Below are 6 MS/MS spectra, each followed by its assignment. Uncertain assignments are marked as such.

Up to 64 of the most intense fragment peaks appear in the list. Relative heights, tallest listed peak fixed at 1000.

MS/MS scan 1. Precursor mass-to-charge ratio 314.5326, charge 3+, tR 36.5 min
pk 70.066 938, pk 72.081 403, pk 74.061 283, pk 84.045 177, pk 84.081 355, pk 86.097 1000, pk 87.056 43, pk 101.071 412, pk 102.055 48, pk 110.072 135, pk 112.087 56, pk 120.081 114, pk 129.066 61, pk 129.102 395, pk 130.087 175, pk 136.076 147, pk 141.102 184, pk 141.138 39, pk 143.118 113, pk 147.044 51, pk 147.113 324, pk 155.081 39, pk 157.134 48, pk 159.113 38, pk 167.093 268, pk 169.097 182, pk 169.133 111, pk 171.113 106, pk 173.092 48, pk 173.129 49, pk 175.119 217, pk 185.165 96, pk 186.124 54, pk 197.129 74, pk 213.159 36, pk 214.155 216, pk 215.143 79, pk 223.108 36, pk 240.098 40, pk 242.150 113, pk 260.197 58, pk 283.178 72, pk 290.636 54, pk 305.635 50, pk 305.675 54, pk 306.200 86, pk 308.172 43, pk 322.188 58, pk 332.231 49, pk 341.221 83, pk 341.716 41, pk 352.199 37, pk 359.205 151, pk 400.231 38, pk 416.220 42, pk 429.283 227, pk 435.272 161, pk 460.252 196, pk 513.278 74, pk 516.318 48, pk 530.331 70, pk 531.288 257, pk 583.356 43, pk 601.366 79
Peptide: (cam)-ALVATPGKK, 85%
Chemical formula: C42H76N12O12
Error: +5.7 ppm
Backbone bonds with an ion: 7 of 8
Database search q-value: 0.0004
Source protein: Nucleolin (NCL, P19338)
Residues: 117-125
Annotated peaks:
pk 70.066 938 Imm-P, pk 72.081 403 Imm-V, pk 74.061 283 y1++, pk 84.045 177 n/a, pk 84.081 355 Imm-K-NH3, pk 86.097 1000 Imm-L/I, pk 87.056 43 n/a, pk 101.071 412 a1, pk 102.055 48 n/a, pk 110.072 135 n/a, pk 112.087 56 n/a, pk 120.081 114 n/a, pk 129.066 61 b1, pk 129.102 395 y1-H2O, pk 130.087 175 y1-NH3, pk 136.076 147 n/a, pk 141.102 184 n/a, pk 141.138 39 n/a, pk 143.118 113 internal VA-CO, pk 147.044 51 n/a, pk 147.113 324 y1, pk 155.081 39 internal PG, pk 157.134 48 n/a, pk 159.113 38 n/a, pk 167.093 268 n/a, pk 169.097 182 n/a, pk 169.133 111 n/a, pk 171.113 106 internal VA, pk 173.092 48 internal AT, pk 173.129 49 n/a, pk 175.119 217 n/a, pk 185.165 96 internal LV-CO, pk 186.124 54 internal GK, pk 197.129 74 n/a, pk 213.159 36 internal LV, pk 214.155 216 a2, pk 215.143 79 y4++, pk 223.108 36 n/a, pk 240.098 40 n/a, pk 242.150 113 b2, pk 260.197 58 n/a, pk 283.178 72 internal PGK, pk 290.636 54 n/a, pk 305.635 50 n/a, pk 305.675 54 n/a, pk 306.200 86 n/a, pk 308.172 43 n/a, pk 322.188 58 n/a, pk 332.231 49 y3, pk 341.221 83 b3, pk 341.716 41 y7-H2O++, pk 352.199 37 n/a, pk 359.205 151 n/a, pk 400.231 38 n/a, pk 416.220 42 n/a, pk 429.283 227 y4, pk 435.272 161 n/a, pk 460.252 196 n/a, pk 513.278 74 n/a, pk 516.318 48 n/a, pk 530.331 70 y5, pk 531.288 257 n/a, pk 583.356 43 y6-H2O, pk 601.366 79 y6

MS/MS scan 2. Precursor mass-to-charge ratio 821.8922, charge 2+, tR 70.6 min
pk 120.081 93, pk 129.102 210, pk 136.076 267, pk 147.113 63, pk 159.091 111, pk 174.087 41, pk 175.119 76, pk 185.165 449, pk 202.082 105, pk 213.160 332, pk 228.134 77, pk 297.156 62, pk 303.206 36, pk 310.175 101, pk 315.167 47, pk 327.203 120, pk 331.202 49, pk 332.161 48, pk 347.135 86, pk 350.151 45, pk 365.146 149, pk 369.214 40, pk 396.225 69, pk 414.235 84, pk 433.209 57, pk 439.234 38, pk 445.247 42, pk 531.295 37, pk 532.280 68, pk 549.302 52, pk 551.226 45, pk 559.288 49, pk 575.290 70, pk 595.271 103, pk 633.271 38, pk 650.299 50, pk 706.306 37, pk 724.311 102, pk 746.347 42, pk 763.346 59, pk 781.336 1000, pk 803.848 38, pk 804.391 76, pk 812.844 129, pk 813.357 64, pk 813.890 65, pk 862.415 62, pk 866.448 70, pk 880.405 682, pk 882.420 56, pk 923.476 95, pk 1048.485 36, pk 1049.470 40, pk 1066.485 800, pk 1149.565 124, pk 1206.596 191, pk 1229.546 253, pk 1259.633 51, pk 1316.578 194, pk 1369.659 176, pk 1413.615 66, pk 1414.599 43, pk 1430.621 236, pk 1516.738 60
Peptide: VLNSYWVGED(-h2o)STYK, 40%; or VLNSYWVGEDST(-h2o)YK, 30%; or VLNSYWVGEDS(-h2o)TYK, 15%
The site of the modification is ambiguous.
Source protein: Large ribosomal subunit protein eL15 (RPL15, P61313)
Residues: 115-128
Annotated peaks, taking the likeliest candidate:
pk 120.081 93 n/a, pk 129.102 210 y1-H2O, pk 136.076 267 Imm-Y, pk 147.113 63 y1, pk 159.091 111 Imm-W, pk 174.087 41 internal NS-CO, pk 175.119 76 n/a, pk 185.165 449 a2, pk 202.082 105 internal NS, pk 213.160 332 b2, pk 228.134 77 internal LN, pk 297.156 62 internal LNS-H2O, pk 303.206 36 n/a, pk 310.175 101 y2, pk 315.167 47 internal LNS, pk 327.203 120 b3, pk 331.202 49 n/a, pk 332.161 48 n/a, pk 347.135 86 internal NSY-H2O, pk 350.151 45 internal YW, pk 365.146 149 internal NSY, pk 369.214 40 n/a, pk 396.225 69 b4-H2O, pk 414.235 84 b4, pk 433.209 57 n/a, pk 439.234 38 n/a, pk 445.247 42 n/a, pk 531.295 37 n/a, pk 532.280 68 n/a, pk 549.302 52 n/a, pk 551.226 45 internal NSYW, pk 559.288 49 b5-H2O, pk 575.290 70 n/a, pk 595.271 103 y5, pk 633.271 38 n/a, pk 650.299 50 n/a, pk 706.306 37 y6-H2O, pk 724.311 102 y6, pk 746.347 42 b6-NH3, pk 763.346 59 y13-H2O++, pk 781.336 1000 y7, pk 803.848 38 n/a, pk 804.391 76 n/a, pk 812.844 129 n/a, pk 813.357 64 n/a, pk 813.890 65 n/a, pk 862.415 62 n/a, pk 866.448 70 n/a, pk 880.405 682 y8, pk 882.420 56 n/a, pk 923.476 95 n/a, pk 1048.485 36 n/a, pk 1049.470 40 n/a, pk 1066.485 800 y9, pk 1149.565 124 n/a, pk 1206.596 191 n/a, pk 1229.546 253 y10, pk 1259.633 51 n/a, pk 1316.578 194 y11, pk 1369.659 176 n/a, pk 1413.615 66 n/a, pk 1414.599 43 n/a, pk 1430.621 236 y12, pk 1516.738 60 n/a

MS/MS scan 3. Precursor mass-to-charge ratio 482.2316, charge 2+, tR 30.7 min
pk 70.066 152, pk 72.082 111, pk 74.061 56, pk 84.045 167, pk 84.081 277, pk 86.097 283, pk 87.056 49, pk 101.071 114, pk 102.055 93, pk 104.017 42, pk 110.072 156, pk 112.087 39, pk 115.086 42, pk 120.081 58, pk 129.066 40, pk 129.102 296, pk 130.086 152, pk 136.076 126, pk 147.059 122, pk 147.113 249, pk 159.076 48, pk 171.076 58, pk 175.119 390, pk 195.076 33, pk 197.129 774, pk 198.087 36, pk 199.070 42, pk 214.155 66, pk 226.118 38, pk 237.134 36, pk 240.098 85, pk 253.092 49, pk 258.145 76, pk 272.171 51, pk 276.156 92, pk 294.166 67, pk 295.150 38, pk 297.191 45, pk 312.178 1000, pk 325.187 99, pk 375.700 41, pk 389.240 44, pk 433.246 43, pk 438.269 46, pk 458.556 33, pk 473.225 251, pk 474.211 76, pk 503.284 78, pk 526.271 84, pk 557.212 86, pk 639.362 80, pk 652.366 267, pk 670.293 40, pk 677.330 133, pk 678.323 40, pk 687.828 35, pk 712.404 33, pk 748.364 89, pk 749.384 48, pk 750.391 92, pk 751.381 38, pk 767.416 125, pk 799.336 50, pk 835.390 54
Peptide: QSAC(pam)NLEK, 90%
Chemical formula: C38H66N12O15S
Error: -0.5 ppm
Backbone bonds with an ion: 7 of 7
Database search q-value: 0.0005
Source protein: Myosin-9 (MYH9, P35579)
Residues: 1434-1441
Annotated peaks:
pk 70.066 152 n/a, pk 72.082 111 n/a, pk 74.061 56 n/a, pk 84.045 167 Imm-E-H2O, pk 84.081 277 Imm-K-NH3, pk 86.097 283 Imm-L/I, pk 87.056 49 Imm-N, pk 101.071 114 a1, pk 102.055 93 Imm-E, pk 104.017 42 n/a, pk 110.072 156 n/a, pk 112.087 39 n/a, pk 115.086 42 n/a, pk 120.081 58 n/a, pk 129.066 40 n/a, pk 129.102 296 y1-H2O, pk 130.086 152 y1-NH3, pk 136.076 126 n/a, pk 147.059 122 n/a, pk 147.113 249 y1, pk 159.076 48 n/a, pk 171.076 58 n/a, pk 175.119 390 n/a, pk 195.076 33 n/a, pk 197.129 774 n/a, pk 198.087 36 b2-H2O, pk 199.070 42 b2-NH3, pk 214.155 66 n/a, pk 226.118 38 n/a, pk 237.134 36 n/a, pk 240.098 85 n/a, pk 253.092 49 n/a, pk 258.145 76 y2-H2O, pk 272.171 51 n/a, pk 276.156 92 y2, pk 294.166 67 n/a, pk 295.150 38 n/a, pk 297.191 45 n/a, pk 312.178 1000 n/a, pk 325.187 99 n/a, pk 375.700 41 n/a, pk 389.240 44 y3, pk 433.246 43 n/a, pk 438.269 46 n/a, pk 458.556 33 n/a, pk 473.225 251 precursor-H2O++, pk 474.211 76 n/a, pk 503.284 78 y4, pk 526.271 84 n/a, pk 557.212 86 b5-H2O, pk 639.362 80 n/a, pk 652.366 267 n/a, pk 670.293 40 b6-H2O, pk 677.330 133 y5, pk 678.323 40 n/a, pk 687.828 35 n/a, pk 712.404 33 n/a, pk 748.364 89 y6, pk 749.384 48 n/a, pk 750.391 92 n/a, pk 751.381 38 n/a, pk 767.416 125 n/a, pk 799.336 50 b7-H2O, pk 835.390 54 y7

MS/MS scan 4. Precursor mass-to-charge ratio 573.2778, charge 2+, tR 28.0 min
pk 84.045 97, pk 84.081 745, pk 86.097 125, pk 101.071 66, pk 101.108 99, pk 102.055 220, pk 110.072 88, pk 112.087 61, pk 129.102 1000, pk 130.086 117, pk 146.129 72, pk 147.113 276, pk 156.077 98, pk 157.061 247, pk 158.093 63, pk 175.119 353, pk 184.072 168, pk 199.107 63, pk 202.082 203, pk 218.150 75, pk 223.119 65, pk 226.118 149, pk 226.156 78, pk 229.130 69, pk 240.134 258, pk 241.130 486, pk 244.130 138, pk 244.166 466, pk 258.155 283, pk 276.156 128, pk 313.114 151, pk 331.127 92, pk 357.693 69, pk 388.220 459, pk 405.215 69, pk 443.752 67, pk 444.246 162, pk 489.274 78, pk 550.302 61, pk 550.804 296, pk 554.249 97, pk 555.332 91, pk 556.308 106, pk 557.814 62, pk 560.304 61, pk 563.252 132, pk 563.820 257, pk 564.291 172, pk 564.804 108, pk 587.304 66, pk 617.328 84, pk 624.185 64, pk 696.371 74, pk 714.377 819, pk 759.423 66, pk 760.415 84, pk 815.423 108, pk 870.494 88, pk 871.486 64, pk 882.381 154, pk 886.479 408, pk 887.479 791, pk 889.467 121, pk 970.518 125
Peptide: (cam)-GSETPGATPGSK, 70%
Annotated peaks:
pk 84.045 97 Imm-E-H2O, pk 84.081 745 Imm-K-NH3, pk 86.097 125 n/a, pk 101.071 66 n/a, pk 101.108 99 Imm-K, pk 102.055 220 Imm-E, pk 110.072 88 n/a, pk 112.087 61 n/a, pk 129.102 1000 y1-H2O, pk 130.086 117 y1-NH3, pk 146.129 72 n/a, pk 147.113 276 y1, pk 156.077 98 n/a, pk 157.061 247 n/a, pk 158.093 63 n/a, pk 175.119 353 n/a, pk 184.072 168 b2-H2O, pk 199.107 63 n/a, pk 202.082 203 b2, pk 218.150 75 n/a, pk 223.119 65 n/a, pk 226.118 149 internal PGA, pk 226.156 78 n/a, pk 229.130 69 n/a, pk 240.134 258 n/a, pk 241.130 486 n/a, pk 244.130 138 n/a, pk 244.166 466 n/a, pk 258.155 283 n/a, pk 276.156 128 n/a, pk 313.114 151 b3-H2O, pk 331.127 92 b3, pk 357.693 69 y8++, pk 388.220 459 y4, pk 405.215 69 n/a, pk 443.752 67 n/a, pk 444.246 162 n/a, pk 489.274 78 y5, pk 550.302 61 n/a, pk 550.804 296 n/a, pk 554.249 97 n/a, pk 555.332 91 n/a, pk 556.308 106 n/a, pk 557.814 62 n/a, pk 560.304 61 y6, pk 563.252 132 n/a, pk 563.820 257 n/a, pk 564.291 172 n/a, pk 564.804 108 n/a, pk 587.304 66 n/a, pk 617.328 84 y7, pk 624.185 64 n/a, pk 696.371 74 y8-H2O, pk 714.377 819 y8, pk 759.423 66 n/a, pk 760.415 84 n/a, pk 815.423 108 y9, pk 870.494 88 n/a, pk 871.486 64 n/a, pk 882.381 154 n/a, pk 886.479 408 n/a, pk 887.479 791 n/a, pk 889.467 121 n/a, pk 970.518 125 n/a

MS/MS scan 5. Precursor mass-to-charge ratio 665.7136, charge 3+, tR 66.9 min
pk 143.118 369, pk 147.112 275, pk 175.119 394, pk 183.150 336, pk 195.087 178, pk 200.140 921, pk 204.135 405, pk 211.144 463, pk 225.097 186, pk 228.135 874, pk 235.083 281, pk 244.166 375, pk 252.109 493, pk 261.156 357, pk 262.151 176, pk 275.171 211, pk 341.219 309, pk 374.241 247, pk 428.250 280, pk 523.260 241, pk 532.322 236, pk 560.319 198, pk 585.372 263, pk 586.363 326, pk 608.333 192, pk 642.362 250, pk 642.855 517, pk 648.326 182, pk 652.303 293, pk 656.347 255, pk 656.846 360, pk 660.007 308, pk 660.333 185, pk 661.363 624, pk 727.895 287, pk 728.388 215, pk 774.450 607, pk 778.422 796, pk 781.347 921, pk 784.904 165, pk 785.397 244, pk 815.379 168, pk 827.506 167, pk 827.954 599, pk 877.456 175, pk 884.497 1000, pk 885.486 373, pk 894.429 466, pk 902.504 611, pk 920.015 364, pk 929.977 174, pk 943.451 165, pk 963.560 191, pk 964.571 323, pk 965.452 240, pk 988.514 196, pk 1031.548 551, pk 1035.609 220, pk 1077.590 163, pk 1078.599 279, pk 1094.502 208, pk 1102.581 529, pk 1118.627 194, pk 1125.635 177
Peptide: (cam)-VALVTFNSAAHNKPSLIR, 80%
Annotated peaks:
pk 143.118 369 n/a, pk 147.112 275 n/a, pk 175.119 394 y1, pk 183.150 336 n/a, pk 195.087 178 n/a, pk 200.140 921 a2, pk 204.135 405 n/a, pk 211.144 463 n/a, pk 225.097 186 n/a, pk 228.135 874 b2, pk 235.083 281 n/a, pk 244.166 375 n/a, pk 252.109 493 n/a, pk 261.156 357 n/a, pk 262.151 176 n/a, pk 275.171 211 n/a, pk 341.219 309 b3, pk 374.241 247 n/a, pk 428.250 280 n/a, pk 523.260 241 n/a, pk 532.322 236 n/a, pk 560.319 198 n/a, pk 585.372 263 y5, pk 586.363 326 n/a, pk 608.333 192 n/a, pk 642.362 250 n/a, pk 642.855 517 n/a, pk 648.326 182 n/a, pk 652.303 293 n/a, pk 656.347 255 n/a, pk 656.846 360 n/a, pk 660.007 308 n/a, pk 660.333 185 n/a, pk 661.363 624 n/a, pk 727.895 287 y13++, pk 728.388 215 n/a, pk 774.450 607 n/a, pk 778.422 796 y14++, pk 781.347 921 n/a, pk 784.904 165 n/a, pk 785.397 244 n/a, pk 815.379 168 n/a, pk 827.506 167 y7, pk 827.954 599 y15++, pk 877.456 175 n/a, pk 884.497 1000 y16++, pk 885.486 373 n/a, pk 894.429 466 n/a, pk 902.504 611 n/a, pk 920.015 364 y17++, pk 929.977 174 n/a, pk 943.451 165 n/a, pk 963.560 191 n/a, pk 964.571 323 y8, pk 965.452 240 n/a, pk 988.514 196 n/a, pk 1031.548 551 b10, pk 1035.609 220 y9, pk 1077.590 163 n/a, pk 1078.599 279 n/a, pk 1094.502 208 n/a, pk 1102.581 529 n/a, pk 1118.627 194 n/a, pk 1125.635 177 n/a

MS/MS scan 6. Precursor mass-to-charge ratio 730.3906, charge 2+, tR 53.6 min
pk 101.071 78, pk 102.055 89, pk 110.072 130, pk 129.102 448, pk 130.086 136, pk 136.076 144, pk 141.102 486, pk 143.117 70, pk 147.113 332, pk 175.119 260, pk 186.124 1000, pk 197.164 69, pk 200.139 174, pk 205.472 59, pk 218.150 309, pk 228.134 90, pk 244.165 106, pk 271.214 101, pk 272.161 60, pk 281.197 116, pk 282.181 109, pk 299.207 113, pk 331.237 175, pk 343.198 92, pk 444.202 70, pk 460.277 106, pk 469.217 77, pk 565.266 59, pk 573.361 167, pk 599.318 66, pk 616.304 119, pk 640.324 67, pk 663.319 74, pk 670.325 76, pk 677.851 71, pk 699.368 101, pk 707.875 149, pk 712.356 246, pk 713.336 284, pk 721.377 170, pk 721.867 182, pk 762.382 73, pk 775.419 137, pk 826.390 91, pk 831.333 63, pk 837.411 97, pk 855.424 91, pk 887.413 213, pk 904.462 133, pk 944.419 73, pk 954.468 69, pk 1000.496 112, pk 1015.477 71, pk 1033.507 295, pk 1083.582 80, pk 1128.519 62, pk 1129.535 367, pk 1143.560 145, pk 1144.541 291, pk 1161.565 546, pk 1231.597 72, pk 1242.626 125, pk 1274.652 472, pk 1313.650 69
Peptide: (cam)-KLQEESDLELAK, 55%; or K(cam)LQEESDLELAK, 35%
The site of the modification is ambiguous.
Source protein: Eukaryotic translation initiation factor 3 subunit J (EIF3J, O75822)
Residues: 122-133
Annotated peaks, taking the likeliest candidate:
pk 101.071 78 Imm-Q, pk 102.055 89 Imm-E, pk 110.072 130 n/a, pk 129.102 448 y1-H2O, pk 130.086 136 y1-NH3, pk 136.076 144 n/a, pk 141.102 486 n/a, pk 143.117 70 n/a, pk 147.113 332 y1, pk 175.119 260 n/a, pk 186.124 1000 b1, pk 197.164 69 n/a, pk 200.139 174 y2-H2O, pk 205.472 59 n/a, pk 218.150 309 y2, pk 228.134 90 n/a, pk 244.165 106 n/a, pk 271.214 101 a2, pk 272.161 60 n/a, pk 281.197 116 b2-H2O, pk 282.181 109 b2-NH3, pk 299.207 113 b2, pk 331.237 175 y3, pk 343.198 92 n/a, pk 444.202 70 n/a, pk 460.277 106 y4, pk 469.217 77 n/a, pk 565.266 59 n/a, pk 573.361 167 y5, pk 599.318 66 n/a, pk 616.304 119 n/a, pk 640.324 67 n/a, pk 663.319 74 n/a, pk 670.325 76 n/a, pk 677.851 71 n/a, pk 699.368 101 n/a, pk 707.875 149 n/a, pk 712.356 246 n/a, pk 713.336 284 n/a, pk 721.377 170 precursor-H2O++, pk 721.867 182 precursor-NH3++, pk 762.382 73 n/a, pk 775.419 137 y7, pk 826.390 91 n/a, pk 831.333 63 n/a, pk 837.411 97 n/a, pk 855.424 91 n/a, pk 887.413 213 b7, pk 904.462 133 y8, pk 944.419 73 n/a, pk 954.468 69 n/a, pk 1000.496 112 b8, pk 1015.477 71 n/a, pk 1033.507 295 y9, pk 1083.582 80 n/a, pk 1128.519 62 n/a, pk 1129.535 367 b9, pk 1143.560 145 y10-H2O, pk 1144.541 291 y10-NH3, pk 1161.565 546 y10, pk 1231.597 72 n/a, pk 1242.626 125 b10, pk 1274.652 472 y11, pk 1313.650 69 b11

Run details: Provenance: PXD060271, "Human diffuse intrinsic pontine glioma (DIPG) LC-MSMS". The specimen is from Homo sapiens. Experimental condition: material: cells; extract: anti-Flag immunoprecipitation. Cleaved with trypsin. The peptide ions were fragmented by HCD; the mass spectrometer was Q Exactive HF.